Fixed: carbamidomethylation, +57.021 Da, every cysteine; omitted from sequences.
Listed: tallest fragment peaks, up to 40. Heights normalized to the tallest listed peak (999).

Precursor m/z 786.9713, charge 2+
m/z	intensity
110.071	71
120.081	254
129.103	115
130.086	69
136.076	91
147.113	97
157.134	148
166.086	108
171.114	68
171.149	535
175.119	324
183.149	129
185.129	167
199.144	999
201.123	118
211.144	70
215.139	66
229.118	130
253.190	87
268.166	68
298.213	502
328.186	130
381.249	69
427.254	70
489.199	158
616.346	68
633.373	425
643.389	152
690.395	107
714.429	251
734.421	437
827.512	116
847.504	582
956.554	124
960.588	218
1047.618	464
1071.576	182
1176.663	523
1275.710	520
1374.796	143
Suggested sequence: VVVVESLLTPTLFR, probability 0.99
Modifications: none; Chemical formula: C74H125N17O20; Calculated monoisotopic mass: 1571.9287 Da; Precursor mass error: -0.4 ppm; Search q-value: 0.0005; Observed mass: 1571.928 Da; Residues the ladder does not order: P10-F13
Peaks accounted for: y1 (175.119), y5 (633.373), y6 (734.421), y7 (847.504), y8 (960.588), y9 (1047.618), y10 (1176.663), y12 (1374.796), b2 (199.144), b3 (298.213), y5-17 (616.346), a2 (171.149), internal SL (201.123), internal LT (215.139), internal VE (229.118), internal VVE (328.186), internal VVVE (427.254), imm F (120.081)

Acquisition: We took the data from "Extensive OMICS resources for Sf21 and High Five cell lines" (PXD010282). The study's record names Spodoptera frugiperda and Trichoplusia ni. Experimental condition: strain: Sf21; material: cells; extract: tryptic peptides, high pH reversed-phase prefractionated; method: MaxQuant Andromeda peak list, HCD FTMS. The protease used was trypsin. Note that fragments of known charge are reported as if singly charged.